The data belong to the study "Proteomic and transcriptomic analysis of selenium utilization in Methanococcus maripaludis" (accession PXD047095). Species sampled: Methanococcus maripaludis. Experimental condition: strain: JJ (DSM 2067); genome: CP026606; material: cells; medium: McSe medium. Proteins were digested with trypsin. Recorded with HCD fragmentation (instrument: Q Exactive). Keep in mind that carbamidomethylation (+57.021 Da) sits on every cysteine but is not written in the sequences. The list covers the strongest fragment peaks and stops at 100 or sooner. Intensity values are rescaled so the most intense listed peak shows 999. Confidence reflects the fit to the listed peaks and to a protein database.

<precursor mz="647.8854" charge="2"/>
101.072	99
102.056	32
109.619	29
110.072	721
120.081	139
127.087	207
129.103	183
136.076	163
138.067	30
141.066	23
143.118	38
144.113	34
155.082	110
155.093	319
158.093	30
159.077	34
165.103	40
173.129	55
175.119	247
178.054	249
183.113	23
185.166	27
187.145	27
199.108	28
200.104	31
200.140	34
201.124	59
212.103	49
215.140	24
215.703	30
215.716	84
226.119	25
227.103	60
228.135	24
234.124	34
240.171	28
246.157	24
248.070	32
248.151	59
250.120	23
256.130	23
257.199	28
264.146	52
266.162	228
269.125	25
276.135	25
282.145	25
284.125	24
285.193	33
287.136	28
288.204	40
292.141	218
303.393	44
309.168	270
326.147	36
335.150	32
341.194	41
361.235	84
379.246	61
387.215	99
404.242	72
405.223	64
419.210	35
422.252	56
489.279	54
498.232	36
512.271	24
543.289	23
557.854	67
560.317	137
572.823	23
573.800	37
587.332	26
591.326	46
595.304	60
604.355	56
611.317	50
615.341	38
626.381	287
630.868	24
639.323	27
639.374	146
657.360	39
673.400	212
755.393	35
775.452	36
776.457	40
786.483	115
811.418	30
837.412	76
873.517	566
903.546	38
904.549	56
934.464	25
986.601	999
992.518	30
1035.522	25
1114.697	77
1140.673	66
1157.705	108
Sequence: HK[Carbamyl]ISIIASGGIR
Conf.: 80%
Also possible: [Carbamyl]-HKISIIASGGIR, probability 10%
Precursor neutral mass: 1293.756 Da
Peak identities (top candidate): 986.601 y10, 110.072 imm(H), 873.517 y9, 309.168 b2, 175.119 y1, 292.141 b2-NH3, 673.400 y7, 639.374 parent-NH3^2+, 560.317 y6, 786.483 y8, 1157.705 y11, 404.242 b3-H2O, 1140.673 y11-NH3, 405.223 b3-NH3, 201.124 internal IS, 422.252 b3, 604.355 b5-H2O, 173.129 internal IS-CO, 489.279 y5, 288.204 y2, 159.077 internal AS, 285.193 internal K[Carbamyl]I, 158.093 y1-NH3, 257.199 internal K[Carbamyl]I-CO, 228.135 internal GGI, 141.066 internal AS-H2O, 543.289 y6-NH3, 183.113 internal IS-H2O